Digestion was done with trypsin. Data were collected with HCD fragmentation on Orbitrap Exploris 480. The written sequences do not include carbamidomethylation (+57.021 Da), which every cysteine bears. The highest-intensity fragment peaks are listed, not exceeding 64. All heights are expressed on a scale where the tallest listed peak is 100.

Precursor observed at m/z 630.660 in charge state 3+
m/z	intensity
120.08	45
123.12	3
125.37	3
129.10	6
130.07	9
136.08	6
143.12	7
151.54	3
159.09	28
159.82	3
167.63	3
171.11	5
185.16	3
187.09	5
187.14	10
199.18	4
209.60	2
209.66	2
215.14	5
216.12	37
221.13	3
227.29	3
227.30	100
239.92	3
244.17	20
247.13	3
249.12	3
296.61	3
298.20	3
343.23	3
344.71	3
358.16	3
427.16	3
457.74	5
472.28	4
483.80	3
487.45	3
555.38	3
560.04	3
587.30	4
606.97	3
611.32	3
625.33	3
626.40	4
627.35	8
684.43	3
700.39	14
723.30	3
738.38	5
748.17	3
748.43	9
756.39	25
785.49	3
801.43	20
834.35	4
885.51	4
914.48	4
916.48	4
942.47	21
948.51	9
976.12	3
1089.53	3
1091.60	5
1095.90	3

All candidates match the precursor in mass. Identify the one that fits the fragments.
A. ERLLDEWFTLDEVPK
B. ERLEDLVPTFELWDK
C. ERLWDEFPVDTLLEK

The answer is A. A count of matched b and y ions gives 11 for A, 1 for B and 0 for C.

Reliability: 0.99
Fragment matches:
120.08 imm F
129.10 y1-H2O
159.09 imm W
244.17 y2
343.23 y3
358.16 int(LDE)
472.28 y4
587.30 y5
627.35 b5
700.39 y6
738.38 b6-H2O
756.39 b6
801.43 y7
914.48 a7
942.47 b7
948.51 y8
1089.53 b8